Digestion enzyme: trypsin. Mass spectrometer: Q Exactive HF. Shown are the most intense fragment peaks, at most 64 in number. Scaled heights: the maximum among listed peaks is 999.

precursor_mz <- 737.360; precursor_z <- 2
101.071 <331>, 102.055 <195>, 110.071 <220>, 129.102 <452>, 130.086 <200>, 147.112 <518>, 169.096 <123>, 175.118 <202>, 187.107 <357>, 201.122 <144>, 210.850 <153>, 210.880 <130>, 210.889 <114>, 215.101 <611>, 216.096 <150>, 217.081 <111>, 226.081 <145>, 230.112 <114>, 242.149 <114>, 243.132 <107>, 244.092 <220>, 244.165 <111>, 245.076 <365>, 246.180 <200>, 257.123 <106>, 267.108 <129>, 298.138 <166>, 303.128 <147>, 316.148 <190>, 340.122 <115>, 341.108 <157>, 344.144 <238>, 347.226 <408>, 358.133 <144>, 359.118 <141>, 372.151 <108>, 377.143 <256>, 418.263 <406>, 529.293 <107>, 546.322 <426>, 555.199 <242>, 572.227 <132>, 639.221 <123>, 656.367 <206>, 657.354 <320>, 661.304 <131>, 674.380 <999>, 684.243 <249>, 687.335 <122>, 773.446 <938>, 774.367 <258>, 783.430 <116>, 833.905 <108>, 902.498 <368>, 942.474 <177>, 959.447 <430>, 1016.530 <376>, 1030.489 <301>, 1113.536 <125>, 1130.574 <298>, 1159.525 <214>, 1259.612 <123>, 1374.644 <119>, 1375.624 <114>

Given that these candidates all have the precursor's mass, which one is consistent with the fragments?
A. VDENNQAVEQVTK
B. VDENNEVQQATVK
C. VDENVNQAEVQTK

The answer is B, VDENNEVQQATVK. b and y ions matched: 10 for A, 15 for B and 7 for C.

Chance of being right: 99%
Peak labels:
- immonium Q, 101.071
- immonium E, 102.055
- y_1-H2O, 129.102
- y_1-NH3, 130.086
- y_1, 147.112
- a_2, 187.107
- int(TV), 201.122
- b_2, 215.101
- int(EN-CO), 216.096
- int(DE-CO), 217.081
- int(EN-H2O), 226.081
- int(EN), 244.092
- int(DE), 245.076
- y_2, 246.180
- int(QQ), 257.123
- a_3, 316.148
- int(ENN-H2O), 340.122
- int(DEN-H2O), 341.108
- b_3, 344.144
- y_3, 347.226
- int(ENN), 358.133
- int(DEN), 359.118
- y_4, 418.263
- y_5-NH3, 529.293
- y_5, 546.322
- b_5-NH3, 555.199
- b_5, 572.227
- y_6-H2O, 656.367
- y_6-NH3, 657.354
- y_6, 674.380
- b_6-NH3, 684.243
- y_7, 773.446
- y_8, 902.498
- y_9, 1016.530
- y_10-NH3, 1113.536
- y_10, 1130.574
- y_11, 1259.612
- y_12, 1374.644